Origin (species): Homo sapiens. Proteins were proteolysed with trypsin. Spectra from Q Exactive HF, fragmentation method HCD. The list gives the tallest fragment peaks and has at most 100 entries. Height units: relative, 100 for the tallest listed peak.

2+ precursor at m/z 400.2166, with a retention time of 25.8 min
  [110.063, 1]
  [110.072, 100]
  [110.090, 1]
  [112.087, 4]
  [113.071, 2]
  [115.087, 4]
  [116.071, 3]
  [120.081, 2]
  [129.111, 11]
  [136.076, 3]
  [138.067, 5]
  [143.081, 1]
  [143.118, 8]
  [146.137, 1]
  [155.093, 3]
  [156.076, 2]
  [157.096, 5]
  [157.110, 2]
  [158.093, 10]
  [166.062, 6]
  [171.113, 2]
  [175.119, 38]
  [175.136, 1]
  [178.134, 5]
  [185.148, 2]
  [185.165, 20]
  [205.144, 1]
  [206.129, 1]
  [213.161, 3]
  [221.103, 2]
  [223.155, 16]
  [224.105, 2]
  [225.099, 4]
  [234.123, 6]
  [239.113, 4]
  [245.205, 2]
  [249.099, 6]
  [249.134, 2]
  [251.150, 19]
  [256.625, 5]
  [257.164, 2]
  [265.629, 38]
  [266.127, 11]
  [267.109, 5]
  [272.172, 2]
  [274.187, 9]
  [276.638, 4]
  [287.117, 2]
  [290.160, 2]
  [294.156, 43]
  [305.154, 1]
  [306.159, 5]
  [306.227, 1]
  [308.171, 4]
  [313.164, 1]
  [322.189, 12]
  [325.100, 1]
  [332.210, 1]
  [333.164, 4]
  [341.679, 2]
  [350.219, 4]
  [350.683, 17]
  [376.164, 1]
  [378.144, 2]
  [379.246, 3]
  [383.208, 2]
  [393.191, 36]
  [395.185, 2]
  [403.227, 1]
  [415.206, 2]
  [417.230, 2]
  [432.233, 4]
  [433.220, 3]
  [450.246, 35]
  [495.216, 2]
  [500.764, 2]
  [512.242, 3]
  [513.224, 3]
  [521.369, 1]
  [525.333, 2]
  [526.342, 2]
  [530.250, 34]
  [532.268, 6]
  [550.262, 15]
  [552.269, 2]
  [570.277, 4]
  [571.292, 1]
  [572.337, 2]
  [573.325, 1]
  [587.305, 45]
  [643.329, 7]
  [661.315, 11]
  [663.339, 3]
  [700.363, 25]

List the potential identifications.
VGLHSMR [99%]

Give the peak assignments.
imm(H) 110.072
imm(R-NH3) 112.087
int. GL-CO 143.118
b2 157.096
y1-H2O 157.110
y1-NH3 158.093
int. GL 171.113
y1 175.119
int. LH-CO 223.155
int. HS 225.099
int. LH 251.150
y4-H2O++ 256.625
y4++ 265.629
y2 306.159
int. GLH 308.171
b6++ 313.164
y6-H2O++ 341.679
y6++ 350.683
y3-NH3 376.164
y3 393.191
y4-H2O 512.242
y4-NH3 513.224
y4 530.250
y5 643.329
y6 700.363

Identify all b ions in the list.
b2 and b6.

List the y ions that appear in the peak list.
y1, y2, y3, y4, y5 and y6.

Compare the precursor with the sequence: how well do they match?
theoretical_mz=400.2158; error=+2.0 ppm.